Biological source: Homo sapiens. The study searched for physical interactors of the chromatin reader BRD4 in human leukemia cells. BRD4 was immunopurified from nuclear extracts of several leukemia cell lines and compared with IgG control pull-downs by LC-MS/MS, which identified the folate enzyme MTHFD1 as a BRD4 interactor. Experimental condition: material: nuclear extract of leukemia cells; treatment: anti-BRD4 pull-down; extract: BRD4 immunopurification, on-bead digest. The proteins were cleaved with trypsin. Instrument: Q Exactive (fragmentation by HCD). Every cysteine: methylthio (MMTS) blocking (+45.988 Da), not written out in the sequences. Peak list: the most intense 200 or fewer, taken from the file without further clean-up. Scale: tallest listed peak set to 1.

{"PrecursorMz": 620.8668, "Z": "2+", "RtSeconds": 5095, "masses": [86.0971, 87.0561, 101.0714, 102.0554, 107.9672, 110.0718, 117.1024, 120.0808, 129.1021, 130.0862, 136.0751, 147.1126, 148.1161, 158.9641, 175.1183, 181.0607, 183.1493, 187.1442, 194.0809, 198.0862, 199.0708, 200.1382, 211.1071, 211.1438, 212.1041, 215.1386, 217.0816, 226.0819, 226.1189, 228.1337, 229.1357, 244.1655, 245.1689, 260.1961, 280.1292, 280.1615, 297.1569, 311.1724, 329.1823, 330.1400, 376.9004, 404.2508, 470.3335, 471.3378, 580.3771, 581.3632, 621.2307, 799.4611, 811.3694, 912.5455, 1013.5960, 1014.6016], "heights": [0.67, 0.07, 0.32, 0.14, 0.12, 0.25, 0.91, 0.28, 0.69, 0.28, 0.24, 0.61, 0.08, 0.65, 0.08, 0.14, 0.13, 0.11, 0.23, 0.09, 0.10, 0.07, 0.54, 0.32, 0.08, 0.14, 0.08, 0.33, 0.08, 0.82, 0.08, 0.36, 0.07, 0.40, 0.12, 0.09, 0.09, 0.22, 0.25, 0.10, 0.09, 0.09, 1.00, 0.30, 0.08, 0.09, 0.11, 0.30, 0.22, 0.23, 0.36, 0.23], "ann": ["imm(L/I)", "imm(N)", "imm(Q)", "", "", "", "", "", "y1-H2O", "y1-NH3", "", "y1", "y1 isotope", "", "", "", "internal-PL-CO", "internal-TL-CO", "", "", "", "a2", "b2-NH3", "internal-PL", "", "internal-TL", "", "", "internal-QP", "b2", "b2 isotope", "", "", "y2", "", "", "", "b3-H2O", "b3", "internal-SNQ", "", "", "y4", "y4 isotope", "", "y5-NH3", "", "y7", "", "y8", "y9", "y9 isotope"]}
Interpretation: VQTLSNQPLLK
How sure: 0.99
Other possibilities: none
Molecular formula: C55H97N15O17 | Precursor error: +0.3 ppm | Bonds covered: 6 of 10 | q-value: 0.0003 | Residues the ladder does not order: V1-Q2, S5-Q7, P8-L9